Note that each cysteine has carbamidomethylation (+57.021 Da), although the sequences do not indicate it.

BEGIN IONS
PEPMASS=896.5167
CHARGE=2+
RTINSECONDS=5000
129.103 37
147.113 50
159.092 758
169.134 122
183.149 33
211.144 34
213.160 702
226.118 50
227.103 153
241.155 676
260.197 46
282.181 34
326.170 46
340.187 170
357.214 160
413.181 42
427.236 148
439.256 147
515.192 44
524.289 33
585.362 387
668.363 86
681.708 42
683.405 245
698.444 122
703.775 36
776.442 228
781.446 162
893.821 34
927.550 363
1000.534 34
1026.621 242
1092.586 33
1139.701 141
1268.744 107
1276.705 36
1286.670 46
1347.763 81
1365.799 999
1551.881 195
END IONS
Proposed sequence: (+26.02)-TIWPELVTQLPDLIK
Match confidence: 0.65
Peak identities:
129.103,y1-H2O
147.113,y1
159.092,imm. W
183.149,LP-CO internal
211.144,LP internal
213.160,a2
227.103,PE internal
241.155,b2
260.197,y2
326.170,LPD internal
340.187,PEL internal
413.181,WPE internal
427.236,b3
439.256,PELV internal
524.289,b4
585.362,y5
668.363,PELVTQ internal
683.405,y12++
698.444,y6
776.442,y13++
927.550,y8
1026.621,y9
1139.701,y10
1268.744,y11
1365.799,y12
1551.881,y13

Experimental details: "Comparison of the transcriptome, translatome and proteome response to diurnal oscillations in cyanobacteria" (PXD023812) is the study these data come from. organism=Synechocystis sp. PCC 6803 substr. GT-I. Bead-beating lysis in 8 M urea/TEAB, DTT/CAA reduction-alkylation, Lys-C then trypsin digestion, C18 Sep-Pak cleanup; nanoLC on 50 cm C18 column, 90 min gradient, Q Exactive HF data-dependent Top 8 acquisition. Conditions of this sample: strain: PCC 6803 substrain GT-I; material: cells; medium: BG-11; setting: turbidostat photobioreactor, artificial day-night light regime, 7% CO2. The peptides result from digestion with trypsin. Instrument: Q Exactive HF; fragmentation: HCD.